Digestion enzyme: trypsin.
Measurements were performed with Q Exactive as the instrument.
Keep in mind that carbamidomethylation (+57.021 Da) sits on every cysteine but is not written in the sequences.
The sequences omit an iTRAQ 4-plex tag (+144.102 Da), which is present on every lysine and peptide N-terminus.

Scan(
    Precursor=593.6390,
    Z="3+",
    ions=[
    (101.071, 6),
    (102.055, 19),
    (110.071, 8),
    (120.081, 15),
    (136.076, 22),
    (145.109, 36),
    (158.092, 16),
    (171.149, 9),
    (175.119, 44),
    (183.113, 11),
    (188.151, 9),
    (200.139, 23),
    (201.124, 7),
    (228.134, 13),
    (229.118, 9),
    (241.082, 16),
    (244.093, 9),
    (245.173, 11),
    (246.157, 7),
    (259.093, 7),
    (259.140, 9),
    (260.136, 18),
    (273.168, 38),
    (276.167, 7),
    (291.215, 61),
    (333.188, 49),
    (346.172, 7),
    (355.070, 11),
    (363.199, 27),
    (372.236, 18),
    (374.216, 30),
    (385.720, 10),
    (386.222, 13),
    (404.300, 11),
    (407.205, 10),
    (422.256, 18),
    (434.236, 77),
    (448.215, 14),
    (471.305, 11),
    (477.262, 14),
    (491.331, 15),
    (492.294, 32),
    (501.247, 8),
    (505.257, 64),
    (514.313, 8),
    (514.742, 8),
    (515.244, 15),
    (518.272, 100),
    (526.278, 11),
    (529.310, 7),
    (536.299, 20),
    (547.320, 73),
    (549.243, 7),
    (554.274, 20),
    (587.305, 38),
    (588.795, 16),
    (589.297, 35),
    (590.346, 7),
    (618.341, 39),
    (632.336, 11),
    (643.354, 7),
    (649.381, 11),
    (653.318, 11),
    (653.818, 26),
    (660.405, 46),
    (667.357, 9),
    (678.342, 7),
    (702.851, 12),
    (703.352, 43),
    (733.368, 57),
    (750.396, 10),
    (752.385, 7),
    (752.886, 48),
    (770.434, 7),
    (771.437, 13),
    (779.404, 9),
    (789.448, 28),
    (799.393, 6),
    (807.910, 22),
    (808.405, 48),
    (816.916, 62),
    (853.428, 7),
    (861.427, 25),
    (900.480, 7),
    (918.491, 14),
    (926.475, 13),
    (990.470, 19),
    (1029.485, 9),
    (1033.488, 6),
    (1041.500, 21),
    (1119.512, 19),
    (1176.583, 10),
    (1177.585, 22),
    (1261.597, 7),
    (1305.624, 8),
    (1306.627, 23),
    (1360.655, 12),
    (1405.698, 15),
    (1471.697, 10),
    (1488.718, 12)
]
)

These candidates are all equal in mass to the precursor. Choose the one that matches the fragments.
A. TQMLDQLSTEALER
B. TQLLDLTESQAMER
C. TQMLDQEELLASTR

Candidate C. The counts of b and y ions that match are 10 for A, 5 for B and 18 for C.

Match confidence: very strong, 99%
Peak annotations:
ion	m/z
immonium Q	101.07
immonium E	102.06
whole tag	145.11
y(1)-NH3	158.09
y(1)	175.12
b(1)	246.16
y(2)-NH3	259.14
y(2)	276.17
y(3)-NH3	346.17
y(3)	363.20
b(2)	374.22
y(7)-H2O^2+	386.22
y(4)	434.24
a(3)	477.26
b(3)	505.26
y(5)-H2O	529.31
y(5)	547.32
a(4)	590.35
b(4)	618.34
y(6)	660.41
y(12)^2+	703.35
b(5)	733.37
y(7)-H2O	771.44
y(7)	789.45
b(6)	861.43
y(8)-H2O	900.48
y(8)	918.49
b(7)	990.47
b(8)	1119.51
y(12)	1405.70